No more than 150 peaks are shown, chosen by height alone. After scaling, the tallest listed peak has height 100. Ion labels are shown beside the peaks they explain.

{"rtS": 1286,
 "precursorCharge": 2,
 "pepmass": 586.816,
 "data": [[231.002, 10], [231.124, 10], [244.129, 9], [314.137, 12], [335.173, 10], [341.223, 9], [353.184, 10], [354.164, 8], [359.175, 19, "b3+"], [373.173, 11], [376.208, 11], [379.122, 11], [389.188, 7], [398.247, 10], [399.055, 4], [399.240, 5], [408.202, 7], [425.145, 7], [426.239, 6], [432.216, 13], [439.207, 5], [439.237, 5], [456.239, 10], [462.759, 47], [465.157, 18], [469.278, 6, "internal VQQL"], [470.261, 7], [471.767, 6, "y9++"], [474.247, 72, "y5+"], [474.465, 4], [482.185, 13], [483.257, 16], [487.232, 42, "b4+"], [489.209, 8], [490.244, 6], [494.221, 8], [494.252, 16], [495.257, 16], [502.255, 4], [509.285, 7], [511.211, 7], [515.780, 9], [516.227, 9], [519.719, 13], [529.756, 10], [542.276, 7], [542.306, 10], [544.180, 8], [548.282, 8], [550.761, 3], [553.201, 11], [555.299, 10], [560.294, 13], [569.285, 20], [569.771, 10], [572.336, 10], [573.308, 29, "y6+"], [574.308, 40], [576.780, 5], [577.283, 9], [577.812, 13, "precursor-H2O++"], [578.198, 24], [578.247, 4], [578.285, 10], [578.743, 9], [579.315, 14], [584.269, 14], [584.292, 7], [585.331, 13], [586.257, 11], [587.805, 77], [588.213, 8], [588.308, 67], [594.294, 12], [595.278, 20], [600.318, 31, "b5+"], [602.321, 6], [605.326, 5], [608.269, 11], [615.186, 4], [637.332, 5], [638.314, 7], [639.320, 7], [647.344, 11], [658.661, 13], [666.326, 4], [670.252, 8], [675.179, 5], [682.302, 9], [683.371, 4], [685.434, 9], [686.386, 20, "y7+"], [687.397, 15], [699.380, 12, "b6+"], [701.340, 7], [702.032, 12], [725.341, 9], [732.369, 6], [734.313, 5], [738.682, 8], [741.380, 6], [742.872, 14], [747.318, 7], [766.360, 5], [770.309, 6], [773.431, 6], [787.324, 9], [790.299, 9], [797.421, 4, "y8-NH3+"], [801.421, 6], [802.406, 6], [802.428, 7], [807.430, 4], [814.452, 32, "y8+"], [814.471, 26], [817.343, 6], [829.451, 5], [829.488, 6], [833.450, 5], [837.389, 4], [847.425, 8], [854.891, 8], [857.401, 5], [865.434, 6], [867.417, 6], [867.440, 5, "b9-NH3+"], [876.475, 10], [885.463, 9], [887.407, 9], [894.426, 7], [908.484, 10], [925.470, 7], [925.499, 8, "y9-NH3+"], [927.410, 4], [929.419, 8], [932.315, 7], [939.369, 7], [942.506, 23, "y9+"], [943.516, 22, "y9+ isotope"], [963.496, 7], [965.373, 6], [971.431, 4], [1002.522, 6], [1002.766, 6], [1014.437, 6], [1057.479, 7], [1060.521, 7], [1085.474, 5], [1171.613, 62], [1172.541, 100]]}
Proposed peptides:
1. MVQQLVGGANR | 99%
Mods: none
Molecular formula: C48H85N17O15S
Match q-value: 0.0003
Precursor neutral mass: 1171.617 Da

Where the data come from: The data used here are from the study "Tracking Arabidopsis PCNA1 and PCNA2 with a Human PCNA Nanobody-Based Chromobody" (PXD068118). Material from Arabidopsis thaliana was analysed. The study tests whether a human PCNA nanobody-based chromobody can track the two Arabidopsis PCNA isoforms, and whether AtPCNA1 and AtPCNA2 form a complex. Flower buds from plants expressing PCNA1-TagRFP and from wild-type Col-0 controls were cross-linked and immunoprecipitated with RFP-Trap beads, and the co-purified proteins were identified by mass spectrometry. Buds cross-linked with formaldehyde, nuclear extract sonicated, RFP-Trap magnetic agarose immunoprecipitation, Laemmli elution, methanol precipitation, DTT/iodoacetamide, trypsin digestion; nanoElute 2 with Aurora 25 cm C18 column, 70-min gradient, timsTOF Pro 2 DDA. Conditions of this sample: material: flower buds; genotype: pPCNA1-PCNA1-TagRFP expressing; treatment: pull-down with RFP-Trap; extract: formaldehyde cross-linked RFP-Trap immunoprecipitate. Proteins were cut into peptides with trypsin. Acquisition instrument: timsTOF Pro 2.